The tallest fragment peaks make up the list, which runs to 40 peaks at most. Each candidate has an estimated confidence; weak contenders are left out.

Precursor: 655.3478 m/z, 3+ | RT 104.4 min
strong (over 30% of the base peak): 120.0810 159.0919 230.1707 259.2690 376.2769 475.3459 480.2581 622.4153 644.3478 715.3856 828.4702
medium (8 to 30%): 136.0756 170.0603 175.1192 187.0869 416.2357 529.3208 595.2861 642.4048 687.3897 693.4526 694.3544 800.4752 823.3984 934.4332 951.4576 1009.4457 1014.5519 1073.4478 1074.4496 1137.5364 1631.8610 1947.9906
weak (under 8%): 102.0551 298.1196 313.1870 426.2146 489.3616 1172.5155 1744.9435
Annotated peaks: 175.1192 is y1 +R, 480.2581 is y4 +GTF, 416.2357 is b2 +[+229.1629]-AD, 529.3208 is b3 +I, 644.3478 is b4 +D, 715.3856 is b5 +A, 828.4702 is b6 +L, 1014.5519 is b7 +W, 823.3984 is y14-H2O²⁺, 687.3897 is a5, 800.4752 is a6, 102.0551 is immonium E, 120.0810 is immonium F, 159.0919 is immonium W, 230.1707 is cleaved tag
Top hit: [+229.1629]-ADIDALWQEVNGTFR - 90%
Formula: C85[13C]4H135N22[15N]O27
Monoisotopic mass: 1963.0002 Da
Error: +10.9 ppm
Share of listed intensity explained: 53%
Backbone bonds with an ion: 8 of 14
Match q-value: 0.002
Taxon: Bacillus subtilis
Measured neutral mass: 1963.022 Da

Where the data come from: Material from Bacillus subtilis PY79 was analysed. Sample conditions: strain: PY79; material: mature spores; extract: high pH reversed-phase peptide fraction; fraction: 3. Peptides were produced with trypsin as the protease. Data acquired on Orbitrap Fusion.